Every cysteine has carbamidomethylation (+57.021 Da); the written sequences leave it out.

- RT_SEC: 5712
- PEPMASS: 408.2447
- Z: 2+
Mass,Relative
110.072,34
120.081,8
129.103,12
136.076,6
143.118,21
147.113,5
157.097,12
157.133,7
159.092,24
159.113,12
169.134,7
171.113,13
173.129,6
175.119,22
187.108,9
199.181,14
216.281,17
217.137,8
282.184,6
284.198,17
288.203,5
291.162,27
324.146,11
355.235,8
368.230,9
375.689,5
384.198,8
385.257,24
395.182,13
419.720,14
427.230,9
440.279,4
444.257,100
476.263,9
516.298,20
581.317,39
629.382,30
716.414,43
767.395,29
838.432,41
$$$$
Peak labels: [(716.414, "y6"), (629.382, "y5"), (385.257, "y3"), (175.119, "y1"), (516.298, "y4"), (159.113, "a2"), (368.230, "y3-NH3"), (187.108, "b2"), (282.184, "b3-H2O"), (288.203, "y2")]
Candidate: VSLMPLR (confidence 99%)
Mods: none
Molecular formula: C36H66N10O9S
Calculated mass: 814.4735 Da
Mass error: +1.7 ppm
Explained intensity: 25%
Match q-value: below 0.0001
Measured neutral mass: 814.475 Da
Likely interfering peptide: VGIIAWHPTAR (3+), giving b2 157.097, y4 444.257, y5 581.317, y6 767.395, y7 838.432

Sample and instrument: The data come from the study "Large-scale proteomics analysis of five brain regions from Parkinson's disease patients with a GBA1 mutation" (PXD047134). Sample: Homo sapiens. Conditions of this sample: material: brain tissue; clinical group: idiopathic Parkinson's disease. Digestion: trypsin. Run on Q Exactive HF, fragmented with HCD.